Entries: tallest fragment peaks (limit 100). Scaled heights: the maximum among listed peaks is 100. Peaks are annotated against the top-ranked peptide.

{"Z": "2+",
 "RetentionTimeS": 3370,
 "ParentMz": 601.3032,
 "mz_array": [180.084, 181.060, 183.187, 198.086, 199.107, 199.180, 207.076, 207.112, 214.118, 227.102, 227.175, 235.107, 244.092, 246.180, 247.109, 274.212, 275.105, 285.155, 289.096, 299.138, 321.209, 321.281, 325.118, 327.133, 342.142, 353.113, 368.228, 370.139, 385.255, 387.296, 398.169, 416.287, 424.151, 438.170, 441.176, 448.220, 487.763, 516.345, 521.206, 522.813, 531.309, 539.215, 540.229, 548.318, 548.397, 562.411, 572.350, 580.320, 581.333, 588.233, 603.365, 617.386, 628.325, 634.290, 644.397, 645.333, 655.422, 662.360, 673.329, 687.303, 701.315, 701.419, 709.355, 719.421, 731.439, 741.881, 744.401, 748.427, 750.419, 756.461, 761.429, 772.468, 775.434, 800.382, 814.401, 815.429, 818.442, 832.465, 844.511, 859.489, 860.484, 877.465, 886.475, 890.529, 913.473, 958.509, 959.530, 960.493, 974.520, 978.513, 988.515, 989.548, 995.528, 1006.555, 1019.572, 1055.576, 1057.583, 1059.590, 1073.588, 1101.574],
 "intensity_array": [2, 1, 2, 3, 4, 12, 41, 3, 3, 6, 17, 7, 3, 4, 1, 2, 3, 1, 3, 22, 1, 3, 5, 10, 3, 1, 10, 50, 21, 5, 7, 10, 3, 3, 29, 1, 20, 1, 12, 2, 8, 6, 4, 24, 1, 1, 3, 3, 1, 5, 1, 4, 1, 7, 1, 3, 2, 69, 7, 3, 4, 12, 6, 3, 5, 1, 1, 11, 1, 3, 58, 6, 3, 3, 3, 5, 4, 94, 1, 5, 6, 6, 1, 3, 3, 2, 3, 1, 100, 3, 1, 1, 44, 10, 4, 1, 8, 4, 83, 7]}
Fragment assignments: {"y3 +PLR": 385.26, "y4 +Y": 548.32, "y5 +N": 662.36, "y6 +V": 761.43, "y7 +A": 832.47, "y8 +Y": 995.53, "b1 +(carb)-Y": 207.08, "b2 +Y": 370.14, "b3 +A": 441.18, "y3-NH3": 368.23, "y5-NH3": 645.33, "y6-NH3": 744.40, "a2": 342.14, "internal YA-CO": 207.11, "internal VN": 214.12, "internal YA": 235.11, "internal AVN": 285.16, "internal YAVN": 448.22}
Shortlist: {"(carb)-YYAVNYPLR": 0.99}
Formula: C57H80N14O15
Calculated mass: 1200.5928 Da
From protein: Histone deacetylase 1 (HDAC1, Q13547)
Protein positions: 221-229
Organism: Homo sapiens
Residues whose order the peaks leave open: P7-R9

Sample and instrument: The sample originates from Homo sapiens. Sample conditions: strain: BT-474; material: cultured breast cancer cells; extract: full proteome, hydrophilic strong anion exchange fractionation; fraction: 14. Cleaved with trypsin. The spectra were recorded with HCD fragmentation.